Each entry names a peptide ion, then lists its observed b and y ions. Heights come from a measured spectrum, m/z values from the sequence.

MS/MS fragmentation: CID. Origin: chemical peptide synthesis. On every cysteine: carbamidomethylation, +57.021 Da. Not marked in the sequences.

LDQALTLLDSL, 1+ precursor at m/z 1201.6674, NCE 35
moz 428.214 height 1 annotation b4
moz 541.298 height 5 annotation b5
moz 560.329 height 2 annotation y5
moz 642.346 height 18 annotation b6
moz 755.430 height 62 annotation b7
moz 868.514 height 89 annotation b8
moz 973.556 height 4 annotation y9
moz 983.541 height 81 annotation b9
moz 1070.573 height 100 annotation b10
moz 1088.583 height 19 annotation y10

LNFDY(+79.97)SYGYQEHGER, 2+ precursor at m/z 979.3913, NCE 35
moz 304.162 height 4 annotation y2
moz 361.183 height 31 annotation y3
moz 375.203 height 5 annotation b3
moz 488.218 height 3 annotation y8^2
moz 490.230 height 12 annotation b4
moz 498.242 height 68 annotation y4
moz 569.749 height 6 annotation y9^2
moz 613.265 height 5 annotation y10^2
moz 627.284 height 46 annotation y5
moz 733.259 height 27 annotation b5
moz 734.780 height 46 annotation y11^2
moz 755.343 height 98 annotation y6
moz 792.294 height 40 annotation y12^2
moz 799.303 height 3 annotation b12^2
moz 820.291 height 11 annotation b6
moz 865.828 height 82 annotation y13^2
moz 892.335 height 4 annotation b14^2
moz 918.406 height 51 annotation y7
moz 922.849 height 47 annotation y14^2
moz 975.428 height 8 annotation y8
moz 983.355 height 1 annotation b7
moz 1040.376 height 9 annotation b8
moz 1138.491 height 69 annotation y9
moz 1203.439 height 17 annotation b9
moz 1225.523 height 100 annotation y10
moz 1331.498 height 12 annotation b10
moz 1460.541 height 9 annotation b11
moz 1468.553 height 51 annotation y11
moz 1583.580 height 19 annotation y12
moz 1597.599 height 30 annotation b12
moz 1654.621 height 4 annotation b13
moz 1730.648 height 4 annotation y13
moz 1783.664 height 16 annotation b14

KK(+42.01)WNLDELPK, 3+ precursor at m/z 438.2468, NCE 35
moz 147.113 height 5 annotation y1
moz 243.147 height 4 annotation b3^2
moz 244.166 height 14 annotation y2
moz 299.208 height 3 annotation b2
moz 300.169 height 11 annotation b4^2
moz 301.163 height 12 annotation y5^2
moz 356.711 height 61 annotation b5^2
moz 357.250 height 58 annotation y3
moz 414.224 height 32 annotation b6^2
moz 414.727 height 19 annotation y7^2
moz 478.745 height 7 annotation b7^2
moz 485.287 height 6 annotation b3
moz 486.292 height 28 annotation y4
moz 507.766 height 1 annotation y8^2
moz 535.287 height 15 annotation b8^2
moz 583.814 height 9 annotation b9^2
moz 592.819 height 8 annotation y9^2
moz 599.330 height 33 annotation b4
moz 601.319 height 100 annotation y5
moz 712.414 height 6 annotation b5
moz 714.403 height 7 annotation y6